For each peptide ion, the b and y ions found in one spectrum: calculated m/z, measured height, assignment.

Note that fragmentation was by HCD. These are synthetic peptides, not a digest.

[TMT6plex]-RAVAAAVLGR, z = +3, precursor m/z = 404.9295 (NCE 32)
mz[868.557]=24 (b7)
mz[827.510]=17 (y9)
mz[769.488]=64 (b6)
mz[756.473]=17 (y8)
mz[698.451]=19 (b5)
mz[657.404]=45 (y7)
mz[627.414]=13 (b4)
mz[586.367]=71 (y6)
mz[556.377]=6 (b3)
mz[519.835]=15 (b9^2+)
mz[515.330]=86 (y5)
mz[491.324]=17 (b8^2+)
mz[457.308]=3 (b2)
mz[444.293]=73 (y4)
mz[434.782]=89 (b7^2+)
mz[385.248]=100 (b6^2+)
mz[349.729]=30 (b5^2+)
mz[345.224]=83 (y3)
mz[329.206]=2 (y7^2+)
mz[314.211]=17 (b4^2+)
mz[278.692]=10 (b3^2+)
mz[232.140]=23 (y2)
mz[229.158]=13 (b2^2+)
mz[222.650]=3 (y4^2+)
mz[193.639]=24 (b1^2+)
mz[175.119]=48 (y1)
mz[173.116]=2 (y3^2+)

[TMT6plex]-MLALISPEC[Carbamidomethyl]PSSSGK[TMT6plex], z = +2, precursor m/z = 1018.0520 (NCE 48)
mz[951.477]=1 (y7)
mz[858.532]=1 (b6)
mz[791.446]=8 (y6)
mz[771.500]=3 (b5)
mz[694.393]=3 (y5)
mz[658.416]=22 (b4)
mz[607.361]=5 (y4)
mz[545.332]=87 (b3)
mz[520.329]=7 (y3)
mz[474.295]=84 (b2)
mz[433.297]=9 (y2)
mz[376.276]=9 (y1)
mz[361.211]=100 (b1)

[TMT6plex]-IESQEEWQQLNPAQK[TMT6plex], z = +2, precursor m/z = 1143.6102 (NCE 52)
mz[1131.552]=2 (b7)
mz[945.473]=17 (b6)
mz[816.430]=28 (b5)
mz[687.387]=31 (b4)
mz[672.424]=10 (y4)
mz[575.371]=8 (y3)
mz[559.329]=37 (b3)
mz[504.334]=14 (y2)
mz[472.297]=96 (b2)
mz[376.276]=38 (y1)
mz[343.254]=100 (b1)

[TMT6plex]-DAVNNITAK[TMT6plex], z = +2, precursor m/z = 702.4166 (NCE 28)
mz[1059.636]=60 (y8)
mz[1028.557]=28 (b8)
mz[988.599]=35 (y7)
mz[889.530]=64 (y6)
mz[856.473]=68 (b6)
mz[775.488]=42 (y5)
mz[743.389]=49 (b5)
mz[661.445]=45 (y4)
mz[629.346]=39 (b4)
mz[548.361]=100 (y3)
mz[515.303]=83 (b3)
mz[447.313]=39 (y2)
mz[416.234]=54 (b2)
mz[376.276]=57 (y1)
mz[345.197]=87 (b1)

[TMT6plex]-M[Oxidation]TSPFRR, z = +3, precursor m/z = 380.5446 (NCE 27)
mz[575.341]=12 (y4)
mz[565.285]=7 (b3)
mz[483.257]=13 (b6^2+)
mz[478.253]=11 (b2)
mz[382.214]=29 (y6^2+)
mz[377.206]=10 (b1)
mz[331.690]=100 (y5^2+)
mz[331.220]=6 (y2)
mz[288.174]=33 (y4^2+)
mz[175.119]=49 (y1)
mz[166.114]=2 (y2^2+)

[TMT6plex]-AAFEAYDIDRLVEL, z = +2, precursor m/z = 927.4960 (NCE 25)
mz[1553.785]=9 (y13)
mz[1482.747]=9 (y12)
mz[1335.679]=7 (y11)
mz[1225.594]=29 (b9)
mz[1206.636]=18 (y10)
mz[1135.599]=5 (y9)
mz[1110.567]=4 (b8)
mz[997.483]=56 (b7)
mz[972.536]=8 (y8)
mz[882.456]=13 (b6)
mz[861.949]=100 (b13^2+)
mz[857.509]=64 (y7)
mz[797.427]=56 (b12^2+)
mz[747.893]=13 (b11^2+)
mz[744.425]=5 (y6)
mz[719.393]=12 (b5)
mz[691.351]=20 (b10^2+)
mz[648.355]=26 (b4)
mz[629.398]=53 (y5)
mz[519.313]=16 (b3)
mz[372.244]=19 (b2)
mz[360.213]=2 (y3)
mz[301.207]=25 (b1)
mz[261.145]=3 (y2)

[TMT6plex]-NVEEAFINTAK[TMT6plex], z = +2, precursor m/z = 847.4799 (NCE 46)
mz[1032.556]=2 (b7)
mz[922.556]=1 (y6)
mz[919.472]=9 (b6)
mz[775.488]=3 (y5)
mz[772.404]=30 (b5)
mz[701.367]=46 (b4)
mz[662.403]=9 (y4)
mz[572.324]=39 (b3)
mz[548.361]=9 (y3)
mz[447.313]=17 (y2)
mz[443.282]=31 (b2)
mz[376.276]=32 (y1)
mz[344.213]=100 (b1)

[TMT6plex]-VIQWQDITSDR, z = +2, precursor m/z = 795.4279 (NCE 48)
mz[1020.474]=1 (y8)
mz[999.546]=3 (b6)
mz[834.395]=1 (y7)
mz[756.461]=3 (b4)
mz[706.337]=3 (y6)
mz[591.310]=23 (y5)
mz[570.381]=33 (b3)
mz[478.226]=7 (y4)
mz[442.323]=39 (b2)
mz[377.178]=8 (y3)
mz[329.239]=100 (b1)
mz[290.146]=8 (y2)
mz[175.119]=96 (y1)

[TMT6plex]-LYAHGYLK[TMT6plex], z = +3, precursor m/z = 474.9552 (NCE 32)
mz[934.498]=1 (b6)
mz[846.503]=2 (y5)
mz[771.435]=4 (b5)
mz[714.414]=4 (b4)
mz[709.445]=62 (y4)
mz[652.423]=25 (y3)
mz[577.355]=100 (b3)
mz[524.295]=3 (b7^2+)
mz[506.318]=27 (b2)
mz[489.360]=57 (y2)
mz[467.753]=15 (b6^2+)
mz[423.755]=11 (y5^2+)
mz[386.221]=68 (b5^2+)
mz[376.276]=47 (y1)
mz[357.710]=53 (b4^2+)
mz[343.254]=8 (b1)
mz[326.715]=1 (y3^2+)

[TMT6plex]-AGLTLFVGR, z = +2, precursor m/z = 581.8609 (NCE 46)
mz[862.515]=12 (y8)
mz[832.513]=15 (b6)
mz[805.493]=6 (y7)
mz[692.409]=8 (y6)
mz[685.445]=59 (b5)
mz[591.361]=9 (y5)
mz[572.361]=100 (b4)
mz[478.277]=12 (y4)
mz[471.313]=46 (b3)
mz[358.229]=29 (b2)
mz[331.209]=11 (y3)
mz[301.207]=20 (b1)
mz[232.140]=16 (y2)
mz[175.119]=62 (y1)

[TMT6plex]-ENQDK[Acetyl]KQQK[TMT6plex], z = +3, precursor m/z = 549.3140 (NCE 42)
mz[886.447]=17 (b5)
mz[760.488]=13 (y4)
mz[716.341]=100 (b4)
mz[644.365]=13 (y8^2+)
mz[632.393]=58 (y3)
mz[601.314]=20 (b3)
mz[504.334]=58 (y2)
mz[473.256]=22 (b2)
mz[465.800]=9 (y5^2+)
mz[376.276]=54 (y1)
mz[359.213]=24 (b1)

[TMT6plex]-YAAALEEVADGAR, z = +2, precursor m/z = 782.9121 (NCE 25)
mz[1390.705]=5 (b12)
mz[1319.668]=2 (b11)
mz[1262.647]=62 (b10)
mz[1172.591]=19 (y12)
mz[1147.620]=5 (b9)
mz[1101.553]=14 (y11)
mz[1076.583]=8 (b8)
mz[1030.516]=12 (y10)
mz[977.514]=15 (b7)
mz[959.479]=10 (y9)
mz[848.472]=13 (b6)
mz[846.395]=8 (y8)
mz[719.429]=12 (b5)
mz[717.353]=12 (y7)
mz[606.345]=12 (b4)
mz[588.310]=11 (y6)
mz[535.308]=13 (b3)
mz[464.271]=15 (b2)
mz[418.204]=2 (y4)
mz[393.234]=21 (b1)
mz[303.178]=100 (y3)
mz[175.119]=10 (y1)

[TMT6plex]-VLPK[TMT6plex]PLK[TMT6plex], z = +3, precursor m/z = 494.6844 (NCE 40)
mz[1153.807]=2 (y6)
mz[1040.723]=8 (y5)
mz[943.670]=3 (y4)
mz[896.633]=2 (b4)
mz[586.413]=100 (y3)
mz[577.407]=39 (y6^2+)
mz[553.889]=5 (b6^2+)
mz[539.375]=2 (b3)
mz[520.865]=85 (y5^2+)
mz[497.347]=1 (b5^2+)
mz[489.360]=8 (y2)
mz[472.339]=7 (y4^2+)
mz[448.820]=19 (b4^2+)
mz[442.323]=51 (b2)
mz[376.276]=33 (y1)
mz[329.239]=72 (b1)
mz[293.710]=2 (y3^2+)